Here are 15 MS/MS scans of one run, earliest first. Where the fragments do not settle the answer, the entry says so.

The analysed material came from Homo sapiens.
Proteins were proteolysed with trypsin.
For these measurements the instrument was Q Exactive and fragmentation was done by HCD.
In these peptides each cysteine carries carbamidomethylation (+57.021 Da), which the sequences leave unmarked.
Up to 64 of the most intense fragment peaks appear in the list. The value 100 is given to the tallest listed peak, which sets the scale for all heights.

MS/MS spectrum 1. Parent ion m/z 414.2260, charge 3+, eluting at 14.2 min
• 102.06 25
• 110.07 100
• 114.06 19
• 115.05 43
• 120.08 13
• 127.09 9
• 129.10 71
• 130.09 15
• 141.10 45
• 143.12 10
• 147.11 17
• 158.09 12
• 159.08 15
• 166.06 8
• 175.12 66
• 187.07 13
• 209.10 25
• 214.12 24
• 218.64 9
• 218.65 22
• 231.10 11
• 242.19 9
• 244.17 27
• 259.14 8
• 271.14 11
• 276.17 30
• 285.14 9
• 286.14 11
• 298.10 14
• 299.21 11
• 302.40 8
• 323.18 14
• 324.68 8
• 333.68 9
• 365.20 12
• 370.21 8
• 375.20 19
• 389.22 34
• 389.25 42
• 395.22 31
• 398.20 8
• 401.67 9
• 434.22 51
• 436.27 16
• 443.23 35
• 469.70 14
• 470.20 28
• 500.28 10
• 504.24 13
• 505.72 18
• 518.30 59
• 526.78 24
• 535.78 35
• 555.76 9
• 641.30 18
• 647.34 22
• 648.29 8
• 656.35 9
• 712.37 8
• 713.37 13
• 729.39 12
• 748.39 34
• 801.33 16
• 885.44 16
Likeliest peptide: LK[+114.0429]HTEEITR
Estimated probability: 99%
Precursor error: -0.8 ppm; Bond coverage: 7 of 8; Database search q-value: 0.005; Protein: Dynein regulatory complex subunit 4 (GAS8, O95995); Measured neutral mass: 1239.656 Da
Assigned peaks:
102.06	imm E
110.07	imm H
158.09	y1-NH3
175.12	y1
259.14	y2-NH3
276.17	y2
389.25	y3
434.22	y7-H2O^2
443.23	y7^2
500.28	y4-H2O
518.30	y4
647.34	y5
748.39	y6
885.44	y7

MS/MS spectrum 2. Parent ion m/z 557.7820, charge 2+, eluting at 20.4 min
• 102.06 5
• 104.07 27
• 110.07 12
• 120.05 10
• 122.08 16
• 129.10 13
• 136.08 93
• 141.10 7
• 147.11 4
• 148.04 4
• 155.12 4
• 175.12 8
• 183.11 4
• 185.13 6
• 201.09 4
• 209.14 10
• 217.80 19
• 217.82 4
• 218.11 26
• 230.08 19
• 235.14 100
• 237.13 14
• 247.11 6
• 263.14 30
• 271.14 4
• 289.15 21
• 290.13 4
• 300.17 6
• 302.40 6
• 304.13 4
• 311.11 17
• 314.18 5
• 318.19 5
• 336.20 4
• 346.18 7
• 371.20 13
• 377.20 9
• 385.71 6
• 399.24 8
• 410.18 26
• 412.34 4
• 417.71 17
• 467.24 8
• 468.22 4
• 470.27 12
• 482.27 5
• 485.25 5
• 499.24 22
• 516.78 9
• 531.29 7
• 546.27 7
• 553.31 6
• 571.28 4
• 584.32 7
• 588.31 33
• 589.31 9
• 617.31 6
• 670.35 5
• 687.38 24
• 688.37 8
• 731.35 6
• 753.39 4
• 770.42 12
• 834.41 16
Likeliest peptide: no reliable match
Measured neutral mass: 1113.549 Da

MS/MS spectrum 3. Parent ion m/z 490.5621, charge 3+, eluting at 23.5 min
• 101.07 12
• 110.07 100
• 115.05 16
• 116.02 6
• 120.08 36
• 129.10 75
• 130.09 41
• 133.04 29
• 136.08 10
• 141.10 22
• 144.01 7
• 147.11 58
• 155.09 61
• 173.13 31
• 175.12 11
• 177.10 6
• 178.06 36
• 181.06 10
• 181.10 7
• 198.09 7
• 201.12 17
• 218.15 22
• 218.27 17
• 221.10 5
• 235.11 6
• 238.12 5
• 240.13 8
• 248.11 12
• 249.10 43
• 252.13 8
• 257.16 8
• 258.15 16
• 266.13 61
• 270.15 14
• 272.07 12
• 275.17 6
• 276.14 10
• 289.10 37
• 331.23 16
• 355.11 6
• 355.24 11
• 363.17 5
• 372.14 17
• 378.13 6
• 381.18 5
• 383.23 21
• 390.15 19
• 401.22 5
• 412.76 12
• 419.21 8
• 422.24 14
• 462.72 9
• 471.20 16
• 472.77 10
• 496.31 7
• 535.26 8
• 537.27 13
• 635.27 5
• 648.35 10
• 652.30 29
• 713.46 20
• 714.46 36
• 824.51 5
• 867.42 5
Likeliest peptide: CQTVSK[+114.0429]DDFQK
Estimated probability: 99%
Precursor error: +1.9 ppm; Bond coverage: 7 of 10; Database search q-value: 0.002; Protein: Probable E3 ubiquitin-protein ligase HECTD4 (HECTD4, Q9Y4D8); Measured neutral mass: 1468.664 Da
Assigned peaks:
101.07	imm Q
120.08	imm F
129.10	y1-H2O
130.09	y1-NH3
133.04	a1
147.11	y1
257.16	y2-H2O
258.15	y2-NH3
272.07	b2-NH3
275.17	y2
289.10	b2
372.14	b3-H2O
378.13	internal-DDF
390.15	b3
422.24	y3
471.20	b4-H2O
537.27	y4
635.27	y5-NH3
652.30	y5
Likely also present: HQPTAIIAK [z=2] - y2 218.15, b2 266.13, y3 331.23, b5 535.26, b6 648.35, y7 713.46

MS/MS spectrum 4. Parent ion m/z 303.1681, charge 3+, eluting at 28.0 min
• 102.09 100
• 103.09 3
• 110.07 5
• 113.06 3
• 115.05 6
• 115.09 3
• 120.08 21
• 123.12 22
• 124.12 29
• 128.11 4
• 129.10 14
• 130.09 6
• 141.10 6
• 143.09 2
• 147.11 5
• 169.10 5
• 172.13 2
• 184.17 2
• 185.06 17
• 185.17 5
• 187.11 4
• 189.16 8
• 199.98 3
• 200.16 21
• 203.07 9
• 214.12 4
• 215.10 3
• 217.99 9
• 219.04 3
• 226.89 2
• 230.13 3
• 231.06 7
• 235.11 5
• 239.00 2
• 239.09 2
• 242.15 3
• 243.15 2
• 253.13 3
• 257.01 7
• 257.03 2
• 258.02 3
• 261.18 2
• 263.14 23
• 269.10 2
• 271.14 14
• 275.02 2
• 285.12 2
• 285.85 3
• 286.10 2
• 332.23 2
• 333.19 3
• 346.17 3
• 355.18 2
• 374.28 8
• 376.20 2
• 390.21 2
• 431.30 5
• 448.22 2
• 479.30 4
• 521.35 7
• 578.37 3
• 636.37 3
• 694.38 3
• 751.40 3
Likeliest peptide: no reliable match
Measured neutral mass: 906.482 Da

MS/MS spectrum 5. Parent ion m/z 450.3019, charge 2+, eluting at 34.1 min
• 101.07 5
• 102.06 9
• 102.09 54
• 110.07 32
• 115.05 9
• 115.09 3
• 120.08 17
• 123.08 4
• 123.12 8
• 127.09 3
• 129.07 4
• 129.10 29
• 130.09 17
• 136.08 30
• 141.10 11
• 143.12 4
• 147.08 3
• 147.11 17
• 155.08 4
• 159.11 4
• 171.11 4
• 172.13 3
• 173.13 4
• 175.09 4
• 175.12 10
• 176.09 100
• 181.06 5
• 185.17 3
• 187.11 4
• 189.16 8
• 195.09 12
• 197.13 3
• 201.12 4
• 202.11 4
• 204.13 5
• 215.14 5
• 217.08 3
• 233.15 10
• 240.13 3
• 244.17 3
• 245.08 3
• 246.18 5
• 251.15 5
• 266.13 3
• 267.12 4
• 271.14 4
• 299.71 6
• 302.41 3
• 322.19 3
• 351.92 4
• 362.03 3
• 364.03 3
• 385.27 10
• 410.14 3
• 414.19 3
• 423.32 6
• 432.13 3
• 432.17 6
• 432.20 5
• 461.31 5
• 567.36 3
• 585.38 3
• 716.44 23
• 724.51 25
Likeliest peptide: not identified
Measured neutral mass: 898.589 Da

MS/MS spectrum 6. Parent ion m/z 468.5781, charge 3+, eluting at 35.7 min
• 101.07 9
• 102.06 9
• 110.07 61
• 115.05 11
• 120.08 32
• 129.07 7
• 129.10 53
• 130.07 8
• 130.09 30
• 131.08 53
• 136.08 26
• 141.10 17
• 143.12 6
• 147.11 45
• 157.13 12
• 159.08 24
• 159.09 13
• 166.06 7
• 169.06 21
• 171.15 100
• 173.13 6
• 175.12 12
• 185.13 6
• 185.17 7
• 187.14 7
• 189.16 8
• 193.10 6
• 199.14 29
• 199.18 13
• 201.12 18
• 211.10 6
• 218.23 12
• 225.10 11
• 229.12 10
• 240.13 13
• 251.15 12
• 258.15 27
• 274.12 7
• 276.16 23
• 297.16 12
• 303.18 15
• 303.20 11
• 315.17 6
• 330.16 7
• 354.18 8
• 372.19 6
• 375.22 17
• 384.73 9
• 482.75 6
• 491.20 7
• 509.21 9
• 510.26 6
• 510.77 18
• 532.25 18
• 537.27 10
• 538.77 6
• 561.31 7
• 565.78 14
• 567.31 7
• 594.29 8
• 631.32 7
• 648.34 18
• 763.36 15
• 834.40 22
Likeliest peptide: VVEK[+114.0429]ADSWVEK
Estimated probability: 99%
Precursor error: +2.3 ppm; Bond coverage: 9 of 10; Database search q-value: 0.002; Protein: Cell cycle and apoptosis regulator protein 2 (CCAR2, Q8N163); Measured neutral mass: 1402.712 Da
Assigned peaks:
102.06	imm E
129.10	y1-H2O
130.09	y1-NH3
147.11	y1
159.09	imm W
171.15	a2
199.14	b2
258.15	y2-H2O
276.16	y2
375.22	y3
538.77	y8^2
561.31	y4
594.29	y9-H2O^2
648.34	y5
763.36	y6
834.40	y7

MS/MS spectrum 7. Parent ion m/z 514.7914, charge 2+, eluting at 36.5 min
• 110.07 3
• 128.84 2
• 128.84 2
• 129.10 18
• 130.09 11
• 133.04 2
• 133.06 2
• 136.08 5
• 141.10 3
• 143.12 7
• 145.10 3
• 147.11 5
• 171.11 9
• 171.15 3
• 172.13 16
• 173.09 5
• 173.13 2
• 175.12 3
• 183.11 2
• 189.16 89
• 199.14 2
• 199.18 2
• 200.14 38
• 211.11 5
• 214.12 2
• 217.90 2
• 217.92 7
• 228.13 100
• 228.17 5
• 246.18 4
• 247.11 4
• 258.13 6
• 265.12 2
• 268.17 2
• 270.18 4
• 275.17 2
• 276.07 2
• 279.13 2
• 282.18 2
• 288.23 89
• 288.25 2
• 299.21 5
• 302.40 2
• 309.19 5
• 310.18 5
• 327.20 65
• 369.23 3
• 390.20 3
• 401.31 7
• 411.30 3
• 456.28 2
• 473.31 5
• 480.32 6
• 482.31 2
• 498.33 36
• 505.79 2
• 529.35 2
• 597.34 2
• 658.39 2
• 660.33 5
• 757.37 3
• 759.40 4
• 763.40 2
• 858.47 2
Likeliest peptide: VAVVGNVDAGK
Estimated probability: 80%
Measured neutral mass: 1027.568 Da
Assigned peaks:
129.10	y1-H2O
130.09	y1-NH3
143.12	a2
147.11	y1
171.11	b2
270.18	b3
275.17	y3
390.20	y4
660.33	y7
759.40	y8
858.47	y9
Likely also present: TAVCDIPPR [z=2] - b2 173.09, y1 175.12, y3 369.23, y4 482.31, y5 597.34, y6 757.37

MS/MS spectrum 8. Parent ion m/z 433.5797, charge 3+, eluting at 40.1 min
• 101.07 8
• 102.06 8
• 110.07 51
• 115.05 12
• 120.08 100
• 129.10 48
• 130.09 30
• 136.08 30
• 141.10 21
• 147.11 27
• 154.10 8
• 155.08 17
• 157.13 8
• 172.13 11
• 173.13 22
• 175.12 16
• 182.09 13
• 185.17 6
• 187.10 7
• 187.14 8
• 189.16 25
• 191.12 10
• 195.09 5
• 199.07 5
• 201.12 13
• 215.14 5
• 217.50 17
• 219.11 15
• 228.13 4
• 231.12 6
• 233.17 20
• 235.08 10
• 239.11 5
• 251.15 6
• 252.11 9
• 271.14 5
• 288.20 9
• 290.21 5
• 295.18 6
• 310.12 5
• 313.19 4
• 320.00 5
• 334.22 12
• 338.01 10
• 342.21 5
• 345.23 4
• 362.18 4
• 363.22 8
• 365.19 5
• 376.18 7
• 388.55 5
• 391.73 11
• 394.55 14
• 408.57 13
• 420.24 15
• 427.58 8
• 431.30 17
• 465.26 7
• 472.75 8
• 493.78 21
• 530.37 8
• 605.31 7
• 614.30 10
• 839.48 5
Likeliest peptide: not identified
Measured neutral mass: 1297.717 Da

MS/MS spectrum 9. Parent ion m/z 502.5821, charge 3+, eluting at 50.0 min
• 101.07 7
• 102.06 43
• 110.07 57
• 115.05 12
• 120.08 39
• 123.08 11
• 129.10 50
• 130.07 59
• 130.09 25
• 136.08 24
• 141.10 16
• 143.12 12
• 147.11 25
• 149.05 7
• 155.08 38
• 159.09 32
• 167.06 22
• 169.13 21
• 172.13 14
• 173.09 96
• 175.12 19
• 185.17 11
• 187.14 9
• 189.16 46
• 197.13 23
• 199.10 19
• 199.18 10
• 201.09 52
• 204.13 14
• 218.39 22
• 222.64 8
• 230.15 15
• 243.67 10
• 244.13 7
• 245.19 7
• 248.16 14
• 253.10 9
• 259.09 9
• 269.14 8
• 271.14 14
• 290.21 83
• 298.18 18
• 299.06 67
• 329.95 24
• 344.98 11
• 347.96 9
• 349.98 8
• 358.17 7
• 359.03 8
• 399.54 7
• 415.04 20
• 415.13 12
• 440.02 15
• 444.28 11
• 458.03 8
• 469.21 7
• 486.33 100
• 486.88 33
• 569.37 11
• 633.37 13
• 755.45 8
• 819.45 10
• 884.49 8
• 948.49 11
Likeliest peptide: no peptide assigned
Measured neutral mass: 1504.724 Da

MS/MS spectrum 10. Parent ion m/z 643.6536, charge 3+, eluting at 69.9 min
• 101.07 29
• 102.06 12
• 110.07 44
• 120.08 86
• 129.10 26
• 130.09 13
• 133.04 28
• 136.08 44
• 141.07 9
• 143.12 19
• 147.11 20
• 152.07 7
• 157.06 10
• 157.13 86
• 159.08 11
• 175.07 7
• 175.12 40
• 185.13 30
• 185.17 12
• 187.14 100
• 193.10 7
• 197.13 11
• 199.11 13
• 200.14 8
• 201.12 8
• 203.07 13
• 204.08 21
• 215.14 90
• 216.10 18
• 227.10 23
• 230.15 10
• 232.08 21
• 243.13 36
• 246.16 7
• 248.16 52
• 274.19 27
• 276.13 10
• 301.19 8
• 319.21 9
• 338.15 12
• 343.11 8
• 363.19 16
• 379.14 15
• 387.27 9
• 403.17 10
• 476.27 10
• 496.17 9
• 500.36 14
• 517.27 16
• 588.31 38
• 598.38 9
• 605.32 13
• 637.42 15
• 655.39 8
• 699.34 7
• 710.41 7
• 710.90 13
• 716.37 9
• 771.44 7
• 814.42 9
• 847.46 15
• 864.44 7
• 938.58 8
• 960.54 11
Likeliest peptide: LECAFGYQLK[+114.0429]EIDTK
Estimated probability: 99%
Precursor error: +2.1 ppm; Bond coverage: 9 of 14; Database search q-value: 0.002; Protein: MAGE-like protein 2 (MAGEL2, Q9UJ55); Measured neutral mass: 1927.939 Da
Assigned peaks:
101.07	imm Q
102.06	imm E
120.08	imm F
129.10	y1-H2O
130.09	y1-NH3
133.04	imm C(cam)
136.08	imm Y
147.11	y1
215.14	a2
230.15	y2-H2O
243.13	b2
248.16	y2
276.13	internal-AFG
363.19	y3
379.14	internal-CAF
403.17	b3
476.27	y4
605.32	y5
847.46	y6
960.54	y7

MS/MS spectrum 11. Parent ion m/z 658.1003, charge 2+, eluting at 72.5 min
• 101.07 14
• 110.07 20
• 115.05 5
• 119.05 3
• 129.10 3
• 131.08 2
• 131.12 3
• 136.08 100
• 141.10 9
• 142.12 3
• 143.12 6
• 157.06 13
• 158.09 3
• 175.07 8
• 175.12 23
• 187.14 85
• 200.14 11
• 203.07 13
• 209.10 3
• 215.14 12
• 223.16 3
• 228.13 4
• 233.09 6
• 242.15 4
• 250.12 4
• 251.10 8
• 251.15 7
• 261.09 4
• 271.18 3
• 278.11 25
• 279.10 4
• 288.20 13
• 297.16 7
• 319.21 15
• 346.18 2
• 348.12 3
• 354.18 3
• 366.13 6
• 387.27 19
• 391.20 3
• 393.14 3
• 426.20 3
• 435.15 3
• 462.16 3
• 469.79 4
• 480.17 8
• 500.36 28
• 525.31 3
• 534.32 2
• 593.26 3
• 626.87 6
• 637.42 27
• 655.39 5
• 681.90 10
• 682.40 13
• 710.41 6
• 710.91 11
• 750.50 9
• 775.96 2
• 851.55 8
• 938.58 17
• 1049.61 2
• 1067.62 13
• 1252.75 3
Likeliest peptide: no confident match
Measured neutral mass: 1314.186 Da

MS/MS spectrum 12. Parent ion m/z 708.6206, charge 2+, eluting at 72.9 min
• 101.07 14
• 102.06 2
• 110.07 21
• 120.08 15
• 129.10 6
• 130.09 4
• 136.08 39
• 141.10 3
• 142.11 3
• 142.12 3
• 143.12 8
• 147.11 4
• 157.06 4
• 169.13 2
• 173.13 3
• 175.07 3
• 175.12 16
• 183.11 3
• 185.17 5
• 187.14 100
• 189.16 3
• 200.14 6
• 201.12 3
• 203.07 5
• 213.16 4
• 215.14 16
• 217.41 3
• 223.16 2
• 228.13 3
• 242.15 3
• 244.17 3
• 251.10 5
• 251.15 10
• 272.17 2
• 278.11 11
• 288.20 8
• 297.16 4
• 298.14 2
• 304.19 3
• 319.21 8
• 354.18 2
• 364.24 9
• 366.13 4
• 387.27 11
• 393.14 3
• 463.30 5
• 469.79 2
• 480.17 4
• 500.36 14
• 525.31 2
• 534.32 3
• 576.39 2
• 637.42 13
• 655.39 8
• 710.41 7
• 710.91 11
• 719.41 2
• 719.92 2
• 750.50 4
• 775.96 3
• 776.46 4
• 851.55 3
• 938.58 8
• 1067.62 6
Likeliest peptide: no confident match
Measured neutral mass: 1415.227 Da

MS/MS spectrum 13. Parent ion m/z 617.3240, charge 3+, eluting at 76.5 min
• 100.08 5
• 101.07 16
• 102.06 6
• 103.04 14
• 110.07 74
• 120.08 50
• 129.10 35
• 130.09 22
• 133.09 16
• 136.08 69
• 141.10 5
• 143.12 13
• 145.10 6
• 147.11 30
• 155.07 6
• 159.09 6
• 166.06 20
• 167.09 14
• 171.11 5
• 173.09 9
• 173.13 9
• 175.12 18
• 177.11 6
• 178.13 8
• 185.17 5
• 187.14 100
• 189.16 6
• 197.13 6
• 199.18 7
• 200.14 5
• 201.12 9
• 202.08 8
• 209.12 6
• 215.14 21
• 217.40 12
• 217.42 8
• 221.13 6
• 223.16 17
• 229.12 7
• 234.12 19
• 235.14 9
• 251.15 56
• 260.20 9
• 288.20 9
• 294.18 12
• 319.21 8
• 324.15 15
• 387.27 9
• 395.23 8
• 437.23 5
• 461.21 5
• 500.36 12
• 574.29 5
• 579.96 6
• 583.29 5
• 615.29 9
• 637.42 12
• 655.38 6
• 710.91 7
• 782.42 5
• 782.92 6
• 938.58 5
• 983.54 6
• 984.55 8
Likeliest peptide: LHWHHLM[+15.9949]SNGIITFK
Estimated probability: 90%
Precursor error: +2.4 ppm; Bond coverage: 7 of 14; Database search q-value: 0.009; Protein: Cullin-5 (CUL5, Q93034); Measured neutral mass: 1848.950 Da
Assigned peaks:
110.07	imm H
120.08	imm F
129.10	y1-H2O
130.09	y1-NH3
147.11	y1
159.09	imm W
223.16	a2
251.15	b2
294.18	y2
395.23	y3
437.23	b3
461.21	internal-HWH
574.29	b4
615.29	b10^2

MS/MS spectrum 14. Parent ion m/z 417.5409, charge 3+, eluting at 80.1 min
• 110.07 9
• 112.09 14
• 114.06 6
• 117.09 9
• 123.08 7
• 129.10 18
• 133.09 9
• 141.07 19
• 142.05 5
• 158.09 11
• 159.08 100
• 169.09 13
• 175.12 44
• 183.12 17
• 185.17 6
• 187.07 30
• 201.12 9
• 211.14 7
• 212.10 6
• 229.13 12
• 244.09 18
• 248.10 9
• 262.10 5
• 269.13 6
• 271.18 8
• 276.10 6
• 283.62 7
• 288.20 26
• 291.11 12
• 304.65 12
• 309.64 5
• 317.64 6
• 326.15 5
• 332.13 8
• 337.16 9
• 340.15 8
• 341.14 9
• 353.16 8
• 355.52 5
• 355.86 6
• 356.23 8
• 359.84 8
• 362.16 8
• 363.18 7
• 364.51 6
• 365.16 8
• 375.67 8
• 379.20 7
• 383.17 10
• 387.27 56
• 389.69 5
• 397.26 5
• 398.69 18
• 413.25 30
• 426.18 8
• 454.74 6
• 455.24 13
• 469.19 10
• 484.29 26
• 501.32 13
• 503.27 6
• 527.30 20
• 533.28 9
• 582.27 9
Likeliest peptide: not identified
Measured neutral mass: 1249.601 Da

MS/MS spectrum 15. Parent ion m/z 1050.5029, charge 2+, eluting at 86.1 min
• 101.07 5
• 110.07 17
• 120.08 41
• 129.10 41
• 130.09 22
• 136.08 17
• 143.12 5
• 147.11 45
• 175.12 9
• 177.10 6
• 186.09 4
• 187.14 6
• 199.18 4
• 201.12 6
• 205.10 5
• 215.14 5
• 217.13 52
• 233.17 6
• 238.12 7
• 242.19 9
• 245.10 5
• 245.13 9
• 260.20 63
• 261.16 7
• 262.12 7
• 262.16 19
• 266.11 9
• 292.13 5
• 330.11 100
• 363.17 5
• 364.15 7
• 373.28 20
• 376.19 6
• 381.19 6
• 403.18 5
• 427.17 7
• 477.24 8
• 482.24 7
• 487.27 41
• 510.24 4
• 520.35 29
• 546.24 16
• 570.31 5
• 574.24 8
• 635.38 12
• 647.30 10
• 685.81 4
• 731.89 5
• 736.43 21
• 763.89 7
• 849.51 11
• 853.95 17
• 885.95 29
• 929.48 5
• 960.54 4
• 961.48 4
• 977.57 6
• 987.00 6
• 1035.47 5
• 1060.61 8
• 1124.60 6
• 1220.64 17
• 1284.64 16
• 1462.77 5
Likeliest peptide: no reliable match
Measured neutral mass: 2098.991 Da